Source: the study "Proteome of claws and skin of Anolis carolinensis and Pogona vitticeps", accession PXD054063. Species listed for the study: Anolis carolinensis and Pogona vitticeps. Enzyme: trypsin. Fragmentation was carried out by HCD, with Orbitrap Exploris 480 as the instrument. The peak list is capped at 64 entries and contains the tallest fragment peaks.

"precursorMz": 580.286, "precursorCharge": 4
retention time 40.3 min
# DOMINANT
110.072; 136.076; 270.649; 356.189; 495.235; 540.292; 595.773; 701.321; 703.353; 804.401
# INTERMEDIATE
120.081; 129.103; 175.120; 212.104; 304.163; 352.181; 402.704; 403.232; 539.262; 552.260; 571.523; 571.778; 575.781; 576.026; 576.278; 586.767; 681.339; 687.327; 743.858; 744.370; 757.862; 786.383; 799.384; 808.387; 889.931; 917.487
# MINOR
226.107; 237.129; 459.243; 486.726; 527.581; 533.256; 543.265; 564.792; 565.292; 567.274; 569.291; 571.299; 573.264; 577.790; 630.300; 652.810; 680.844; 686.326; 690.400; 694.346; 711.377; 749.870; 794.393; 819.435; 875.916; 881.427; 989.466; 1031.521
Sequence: WRRPDYDGGSPNLTYHVER
Estimated confidence: 99%
Not ruled out: -
Modifications: none
Molecular formula: C102H148N32O31
Monoisotopic mass: 2317.0988 Da
Share of listed intensity explained: 80%
Cleavages seen: 12 of 18
Source protein: Titin (TTN, A0ABM5EUM0)
Precursor neutral mass: 2317.115 Da
Marked peaks:
701.321,b12²⁺
595.773,b10²⁺
703.353,y5
540.292,y4
804.401,y6
110.072,imm. H
270.649,y4²⁺
495.235,b7²⁺
136.076,imm. Y
356.189,b5²⁺
576.278,precursor-NH3⁴⁺ isotope
403.232,y3
586.767,b10-H2O²⁺
175.120,y1
575.781,precursor-H2O⁴⁺
799.384,b14-H2O²⁺
552.260,b9²⁺
576.026,precursor-NH3⁴⁺
786.383,y6-H2O
757.862,b13²⁺
352.181,y5²⁺
808.387,b14²⁺
212.104,PN internal
402.704,y6²⁺
917.487,y7
304.163,y2
539.262,b14³⁺
711.377,b5
1031.521,y8
459.243,y7²⁺
686.326,y5-NH3
565.292,y9²⁺ isotope
694.346,b5-NH3
989.466,b7
564.792,y9²⁺
486.726,b7-NH3²⁺